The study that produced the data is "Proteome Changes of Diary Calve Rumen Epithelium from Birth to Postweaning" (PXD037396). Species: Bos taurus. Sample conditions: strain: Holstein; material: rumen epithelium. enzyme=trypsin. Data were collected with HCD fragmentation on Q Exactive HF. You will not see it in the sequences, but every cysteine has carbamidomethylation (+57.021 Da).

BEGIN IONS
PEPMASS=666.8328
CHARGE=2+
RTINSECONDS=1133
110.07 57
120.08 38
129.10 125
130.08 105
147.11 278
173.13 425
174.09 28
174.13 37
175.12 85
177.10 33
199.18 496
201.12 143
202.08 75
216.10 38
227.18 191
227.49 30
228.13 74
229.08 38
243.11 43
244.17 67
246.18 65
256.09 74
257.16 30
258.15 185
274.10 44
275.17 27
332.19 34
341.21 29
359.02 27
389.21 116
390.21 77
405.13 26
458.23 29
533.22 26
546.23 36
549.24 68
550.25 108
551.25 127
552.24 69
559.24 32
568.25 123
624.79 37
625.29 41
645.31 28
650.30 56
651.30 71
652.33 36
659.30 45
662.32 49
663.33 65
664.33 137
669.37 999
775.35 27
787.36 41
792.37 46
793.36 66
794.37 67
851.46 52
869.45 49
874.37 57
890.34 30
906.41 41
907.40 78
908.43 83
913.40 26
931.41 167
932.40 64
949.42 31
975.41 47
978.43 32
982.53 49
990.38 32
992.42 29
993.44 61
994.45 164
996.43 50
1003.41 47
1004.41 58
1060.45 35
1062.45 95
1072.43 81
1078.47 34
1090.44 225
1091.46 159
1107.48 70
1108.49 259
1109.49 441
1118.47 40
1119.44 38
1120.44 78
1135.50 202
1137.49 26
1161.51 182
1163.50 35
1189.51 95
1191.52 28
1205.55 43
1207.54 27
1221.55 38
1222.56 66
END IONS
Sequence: ILNSNELCGGQK (prob. 99%)
PTMs: only the fixed ones | Error: +0.5 ppm | Explained intensity: 20% | Bonds covered: 8 of 11 | Measured neutral mass: 1331.651 Da | Order taken from the database: S4-E6
Fragment assignments:
199.18 a2
147.11 y1
227.18 b2
258.15 y2-NH3
129.10 y1-H2O
389.21 y4
130.08 y1-NH3
549.24 y5
662.32 y6
975.41 y9-NH3
332.19 y3
257.16 y2-H2O
341.21 b3
645.31 y6-NH3
275.17 y2